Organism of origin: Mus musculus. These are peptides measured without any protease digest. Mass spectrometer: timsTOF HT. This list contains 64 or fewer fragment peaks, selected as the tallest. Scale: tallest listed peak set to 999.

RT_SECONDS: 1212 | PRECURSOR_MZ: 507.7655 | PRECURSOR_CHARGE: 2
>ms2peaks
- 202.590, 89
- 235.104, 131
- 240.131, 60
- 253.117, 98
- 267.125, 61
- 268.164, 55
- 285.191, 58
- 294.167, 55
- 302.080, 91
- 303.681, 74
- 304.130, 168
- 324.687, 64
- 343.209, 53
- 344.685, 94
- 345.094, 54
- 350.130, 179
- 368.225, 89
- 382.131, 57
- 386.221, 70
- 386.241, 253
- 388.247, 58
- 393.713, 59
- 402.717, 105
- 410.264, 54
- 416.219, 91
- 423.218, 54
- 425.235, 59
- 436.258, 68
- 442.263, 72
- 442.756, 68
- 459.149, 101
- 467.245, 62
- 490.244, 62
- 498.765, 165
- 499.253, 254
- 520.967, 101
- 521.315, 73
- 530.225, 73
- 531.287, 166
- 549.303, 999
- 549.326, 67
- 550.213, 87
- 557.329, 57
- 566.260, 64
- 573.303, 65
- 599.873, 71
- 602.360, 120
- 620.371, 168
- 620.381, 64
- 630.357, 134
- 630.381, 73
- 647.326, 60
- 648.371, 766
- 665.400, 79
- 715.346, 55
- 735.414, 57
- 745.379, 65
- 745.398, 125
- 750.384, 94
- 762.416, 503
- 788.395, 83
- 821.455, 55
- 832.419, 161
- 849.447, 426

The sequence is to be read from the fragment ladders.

The precursor's neutral mass is 1013.516 Da, given m/z 507.7655 and charge 2+.

The b-ion series, read from the N-terminus, with a start of 1.007 (one proton):
b ion 285.191: +284.184 = perhaps K + R (order unknown)
b ion 386.241: +101.050 = T
b ion 549.303: +163.062 = Y
b ion 648.371: +99.068 = V
b ion 762.416: +114.045 = N
b ion 849.447: +87.031 = S
Between the last b ion and the whole peptide (MH+ - H2O): 147.07 = F

The steps fix [284.184 Da]TYVNSF, where a mass stands for residues that they leave open.

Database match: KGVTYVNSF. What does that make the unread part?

KGV weighs 284.185, for the gap of 284.184.
Peptide mass: 1013.518 Da (calculated).

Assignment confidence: high
Assigned peaks: 253.117 = y2, 285.191 = b3, 386.241 = b4, 549.303 = b5, 648.371 = b6, 324.687 = b6++, 762.416 = b7, 849.447 = b8, 425.235 = b8++, 235.104 = y2-H2O, 350.130 = y3-NH3, 268.164 = b3-NH3, 368.225 = b4-H2O, 531.287 = b5-H2O, 630.357 = b6-H2O, 745.379 = b7-NH3, 832.419 = b8-NH3, 416.219 = b8-H2O++, 821.455 = a8, 498.765 = precursor-H2O++, 499.253 = precursor-NH3++